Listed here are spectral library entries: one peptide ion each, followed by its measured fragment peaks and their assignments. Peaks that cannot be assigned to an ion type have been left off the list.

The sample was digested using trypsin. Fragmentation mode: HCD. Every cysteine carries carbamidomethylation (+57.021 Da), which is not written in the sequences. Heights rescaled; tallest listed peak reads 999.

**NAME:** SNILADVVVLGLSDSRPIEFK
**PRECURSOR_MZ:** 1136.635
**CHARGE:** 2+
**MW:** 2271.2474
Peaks
202.082  771 <b2>,
315.168  572 <b3>,
428.252  376 <b4>,
614.321  210 <b6>,
696.368  225 <b7-NH3>,
713.386  307 <b7>,
812.449  237 <b8>,
876.499  558 <y7>,
911.518  213 <b9>,
991.530  291 <y8>,
1248.650  999 <y11>,
1361.741  723 <y12>,
1460.807  689 <y13>,
1559.881  528 <y14>,
1773.977  353 <y16>,
1844.994  278 <y17>
END
How sure: 99%